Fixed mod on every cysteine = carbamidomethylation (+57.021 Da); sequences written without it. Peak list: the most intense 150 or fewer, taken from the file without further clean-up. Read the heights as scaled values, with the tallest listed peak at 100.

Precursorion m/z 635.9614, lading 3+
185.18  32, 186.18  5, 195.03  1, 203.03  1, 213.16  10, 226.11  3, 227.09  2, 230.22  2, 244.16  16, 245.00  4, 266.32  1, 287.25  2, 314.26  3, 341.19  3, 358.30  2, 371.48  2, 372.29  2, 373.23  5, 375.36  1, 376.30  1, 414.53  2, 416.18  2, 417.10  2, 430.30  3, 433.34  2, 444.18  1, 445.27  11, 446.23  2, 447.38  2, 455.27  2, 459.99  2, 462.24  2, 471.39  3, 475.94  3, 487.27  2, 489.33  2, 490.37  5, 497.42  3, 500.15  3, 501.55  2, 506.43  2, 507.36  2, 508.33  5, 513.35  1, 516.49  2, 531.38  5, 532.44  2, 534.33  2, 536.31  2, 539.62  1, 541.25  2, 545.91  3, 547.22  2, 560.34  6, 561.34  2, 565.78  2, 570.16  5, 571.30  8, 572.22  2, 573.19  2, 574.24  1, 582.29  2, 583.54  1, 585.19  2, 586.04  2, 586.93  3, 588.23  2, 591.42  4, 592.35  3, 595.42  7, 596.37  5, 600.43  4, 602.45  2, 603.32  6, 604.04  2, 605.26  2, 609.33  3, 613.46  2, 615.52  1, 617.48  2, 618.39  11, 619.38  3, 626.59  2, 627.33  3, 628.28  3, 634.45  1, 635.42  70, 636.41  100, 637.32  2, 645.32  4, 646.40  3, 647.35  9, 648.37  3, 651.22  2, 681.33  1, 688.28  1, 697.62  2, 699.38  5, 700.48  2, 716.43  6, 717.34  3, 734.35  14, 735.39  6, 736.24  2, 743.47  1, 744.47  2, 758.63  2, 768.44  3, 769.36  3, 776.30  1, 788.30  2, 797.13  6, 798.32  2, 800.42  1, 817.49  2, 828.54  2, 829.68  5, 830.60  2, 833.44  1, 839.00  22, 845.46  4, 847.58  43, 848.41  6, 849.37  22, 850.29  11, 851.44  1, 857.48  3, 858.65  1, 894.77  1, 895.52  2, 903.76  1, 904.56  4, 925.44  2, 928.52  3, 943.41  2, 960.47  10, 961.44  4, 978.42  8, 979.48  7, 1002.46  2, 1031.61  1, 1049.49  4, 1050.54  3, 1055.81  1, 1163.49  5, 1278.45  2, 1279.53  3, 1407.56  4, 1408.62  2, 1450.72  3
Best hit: VITGKEDNAEDSSDSNPK
ID confidence: firm, 99%
Mods: none | Calculated mass: 1904.8599 Da | Explained intensity: 34% | Backbone bonds with an ion: 15 of 17 | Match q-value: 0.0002 | Order taken from the database: G4-K5, P17-K18
Matched peaks:
- a(2), 185.18
- b(2), 213.16
- y(2), 244.16
- b(3), 314.26
- y(3), 358.30
- y(4), 445.27
- y(4) isotope, 446.23
- y(5), 560.34
- y(5) isotope, 561.34
- y(11)++, 582.29
- a(6), 600.43
- y(17)+++, 603.32
- y(6), 647.35
- y(6) isotope, 648.37
- y(7)-H2O, 716.43
- y(7), 734.35
- y(7) isotope, 735.39
- b(7), 743.47
- y(15)++, 797.13
- y(16)++, 847.58
- y(8), 849.37
- y(8) isotope, 850.29
- b(8), 857.48
- b(8) isotope, 858.65
- b(9), 928.52
- y(9), 978.42
- y(10), 1049.49
- y(10) isotope, 1050.54
- y(11), 1163.49
- y(12), 1278.45
- y(13), 1407.56
- y(13) isotope, 1408.62

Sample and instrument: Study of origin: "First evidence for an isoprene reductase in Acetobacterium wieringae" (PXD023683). Conditions of this sample: organism: enrichment culture (Acetobacterium wieringae and Comamonas sp.); material: cells; medium: H2/bicarbonate minimal medium; treatment: isoprene; time: 10 days. Digestion was done with trypsin. The measurements used Orbitrap Fusion Lumos as the mass spectrometer and HCD for fragmentation. Expect fragment mass errors of up to 0.5 m/z.